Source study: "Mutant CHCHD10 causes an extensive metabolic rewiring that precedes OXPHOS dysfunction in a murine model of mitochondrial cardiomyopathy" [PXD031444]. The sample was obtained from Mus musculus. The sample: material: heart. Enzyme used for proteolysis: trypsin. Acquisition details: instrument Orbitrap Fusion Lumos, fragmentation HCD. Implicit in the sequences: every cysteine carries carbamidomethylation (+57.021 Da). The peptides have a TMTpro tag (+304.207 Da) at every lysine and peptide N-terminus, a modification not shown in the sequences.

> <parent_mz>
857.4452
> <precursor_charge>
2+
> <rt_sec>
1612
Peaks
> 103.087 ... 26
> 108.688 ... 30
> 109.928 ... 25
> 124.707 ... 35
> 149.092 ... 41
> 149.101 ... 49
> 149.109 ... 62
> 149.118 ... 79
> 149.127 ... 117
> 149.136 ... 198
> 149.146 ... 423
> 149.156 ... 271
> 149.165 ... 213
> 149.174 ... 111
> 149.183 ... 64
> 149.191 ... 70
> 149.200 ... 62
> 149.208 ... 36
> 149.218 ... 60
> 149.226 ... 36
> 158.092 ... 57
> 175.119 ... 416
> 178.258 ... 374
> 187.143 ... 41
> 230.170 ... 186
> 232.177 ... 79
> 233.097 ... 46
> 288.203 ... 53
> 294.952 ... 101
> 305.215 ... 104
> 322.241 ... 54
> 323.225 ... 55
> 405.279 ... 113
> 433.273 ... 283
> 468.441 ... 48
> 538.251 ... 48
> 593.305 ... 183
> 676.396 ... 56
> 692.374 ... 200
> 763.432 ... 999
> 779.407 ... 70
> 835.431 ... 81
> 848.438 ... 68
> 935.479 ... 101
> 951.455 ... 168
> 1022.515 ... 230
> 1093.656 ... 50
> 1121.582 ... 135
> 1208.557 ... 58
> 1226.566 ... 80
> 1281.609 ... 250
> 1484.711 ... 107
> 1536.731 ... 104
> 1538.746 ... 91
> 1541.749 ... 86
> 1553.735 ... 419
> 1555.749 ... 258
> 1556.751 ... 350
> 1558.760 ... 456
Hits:
1) QCVSGDSSTVTLR, very strong, 99%
Modifications: only the fixed ones
Formula: C63[13C]7H121N19[15N]2O26S
Mass error: +4.1 ppm
Explained intensity: 42%
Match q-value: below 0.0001
Protein's organism: Mus musculus
Precursor neutral mass: 1712.876 Da
Stretches of unproven order: G5-D6, S8-T9, V10-T11
Annotation:
175.119	y_1
288.203	y_2
676.396	y_6
763.432	y_7
935.479	y_9
1022.515	y_10
1121.582	y_11
1281.609	y_12
433.273	b_1
593.305	b_2
692.374	b_3
779.407	b_4
951.455	b_6
1226.566	b_9
158.092	y_1-NH3
1208.557	b_9-H2O
405.279	a_1
848.438	parent-H2O²⁺
305.215	cleaved tag